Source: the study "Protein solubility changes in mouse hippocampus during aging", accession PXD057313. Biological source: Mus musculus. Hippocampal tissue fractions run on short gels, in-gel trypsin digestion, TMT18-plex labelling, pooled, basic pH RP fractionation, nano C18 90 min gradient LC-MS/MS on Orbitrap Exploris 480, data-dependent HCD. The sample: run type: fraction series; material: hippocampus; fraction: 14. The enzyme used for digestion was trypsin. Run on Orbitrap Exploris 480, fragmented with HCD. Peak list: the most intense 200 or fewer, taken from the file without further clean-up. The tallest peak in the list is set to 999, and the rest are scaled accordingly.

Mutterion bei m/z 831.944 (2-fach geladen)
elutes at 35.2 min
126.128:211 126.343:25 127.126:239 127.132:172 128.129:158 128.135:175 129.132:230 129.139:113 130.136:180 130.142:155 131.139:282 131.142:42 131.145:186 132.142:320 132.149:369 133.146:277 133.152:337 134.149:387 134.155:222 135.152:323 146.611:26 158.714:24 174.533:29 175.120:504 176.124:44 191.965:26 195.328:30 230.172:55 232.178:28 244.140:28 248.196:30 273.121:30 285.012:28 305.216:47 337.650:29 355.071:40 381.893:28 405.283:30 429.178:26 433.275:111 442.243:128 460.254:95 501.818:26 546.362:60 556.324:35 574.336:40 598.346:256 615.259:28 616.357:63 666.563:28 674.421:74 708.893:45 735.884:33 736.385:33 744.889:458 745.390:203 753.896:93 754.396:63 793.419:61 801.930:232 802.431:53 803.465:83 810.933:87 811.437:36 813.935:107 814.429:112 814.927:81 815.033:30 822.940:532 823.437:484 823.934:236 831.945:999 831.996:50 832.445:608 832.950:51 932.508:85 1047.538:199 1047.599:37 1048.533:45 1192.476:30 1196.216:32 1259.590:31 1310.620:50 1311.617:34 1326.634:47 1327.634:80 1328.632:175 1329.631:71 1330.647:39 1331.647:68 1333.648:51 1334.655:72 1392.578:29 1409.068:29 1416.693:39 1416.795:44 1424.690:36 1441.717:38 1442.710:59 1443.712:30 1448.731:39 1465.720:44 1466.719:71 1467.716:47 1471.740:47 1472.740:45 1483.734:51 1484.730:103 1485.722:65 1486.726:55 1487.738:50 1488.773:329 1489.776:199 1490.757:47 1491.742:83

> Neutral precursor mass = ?
1661.873 Da, found by subtracting 1.00728 from the m/z and multiplying the difference by 2.

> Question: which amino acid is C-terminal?
Arginine [R].

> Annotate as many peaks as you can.
y1 +R 175.12, y4 +GID 460.25, y5 +R 616.36, b1 +(tmtpro)-Q 433.28, b2 +L 546.36, b3 +Q 674.42, b4 +E 803.47, b5 +E 932.51, b6 +D 1047.54, b10 1488.77, b10^2+ 744.89, y2-NH3 273.12, y4-H2O 442.24, y5-H2O 598.35, b10-NH3 1471.74, b10-H2O^2+ 735.88, a1 405.28, precursor-H2O^2+ 822.94, precursor^2+ 831.95, whole tag 305.22, tag reporter 126.13, tag reporter 127.13, tag reporter 127.13, tag reporter 128.13, tag reporter 128.14, tag reporter 129.13, tag reporter 129.14, tag reporter 130.14, tag reporter 130.14, tag reporter 131.14, tag reporter 131.14, tag reporter 131.15, tag reporter 132.14, tag reporter 132.15, tag reporter 133.15, tag reporter 133.15, tag reporter 134.15, tag reporter 134.16, tag reporter 135.15, y1 isotope 176.12, b10-H2O^2+ isotope 736.39, b10^2+ isotope 745.39, precursor-H2O^2+ isotope 823.44, precursor-H2O^2+ 2nd isotope 823.93, precursor^2+ isotope 832.45, precursor^2+ 2nd isotope 832.95, b6 isotope 1048.53, b10-NH3 isotope 1472.74, b10 isotope 1489.78

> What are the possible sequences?
* (tmtpro)-QLQEEDRGIDR	confident, 98%

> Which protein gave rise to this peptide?
Calcium uniporter protein, mitochondrial (Mcu, Q3UMR5), residues 113 to 123.

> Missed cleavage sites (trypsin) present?
The peptide has 1, after R7.

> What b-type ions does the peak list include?
b1, b2, b3, b4, b5, b6 and b10.

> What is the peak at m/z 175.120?
The peak at m/z 175.120 belongs to y1, i.e. the last residue (R), charge 1+.